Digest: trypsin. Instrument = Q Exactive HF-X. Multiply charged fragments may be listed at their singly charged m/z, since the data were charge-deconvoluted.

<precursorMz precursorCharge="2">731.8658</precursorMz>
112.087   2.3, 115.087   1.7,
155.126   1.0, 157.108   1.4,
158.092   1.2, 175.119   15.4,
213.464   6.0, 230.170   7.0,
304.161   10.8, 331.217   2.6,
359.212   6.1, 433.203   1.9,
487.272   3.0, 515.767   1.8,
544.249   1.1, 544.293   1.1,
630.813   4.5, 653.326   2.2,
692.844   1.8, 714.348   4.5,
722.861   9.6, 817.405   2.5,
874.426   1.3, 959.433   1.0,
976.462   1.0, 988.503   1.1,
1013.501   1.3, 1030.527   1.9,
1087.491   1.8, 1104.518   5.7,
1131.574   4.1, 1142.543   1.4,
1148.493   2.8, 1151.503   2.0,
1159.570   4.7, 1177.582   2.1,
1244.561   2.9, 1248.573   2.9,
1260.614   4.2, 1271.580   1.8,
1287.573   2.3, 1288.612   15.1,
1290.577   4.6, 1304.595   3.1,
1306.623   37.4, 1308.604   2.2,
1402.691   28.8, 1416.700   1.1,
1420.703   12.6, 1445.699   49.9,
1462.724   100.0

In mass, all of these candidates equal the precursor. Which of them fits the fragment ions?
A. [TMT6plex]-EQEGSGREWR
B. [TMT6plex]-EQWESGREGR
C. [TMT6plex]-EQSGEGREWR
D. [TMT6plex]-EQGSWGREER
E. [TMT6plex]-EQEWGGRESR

Answer: D
Compare the matched b and y ions: 7 for A, 6 for B, 7 for C, 14 for D and 6 for E.

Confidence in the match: secure
Fragment matches: {"y1": 175.119, "y2": 304.161, "y3": 433.203, "y8": 976.462, "y9": 1104.518, "b1": 359.212, "b2": 487.272, "b3": 544.293, "b5": 817.405, "b6": 874.426, "b7": 1030.527, "b7++": 515.767, "b8": 1159.570, "b9": 1288.612, "y1-H2O": 157.108, "y1-NH3": 158.092, "y8-NH3": 959.433, "y9-NH3": 1087.491, "y9-NH3++": 544.249, "b7-NH3": 1013.501, "b8-NH3": 1142.543, "b9-NH3": 1271.580, "a1": 331.217, "a8": 1131.574, "a9": 1260.614, "p-H2O++": 722.861, "p": 1462.724, "Imm-R-NH3": 112.087, "cleaved tag": 230.170}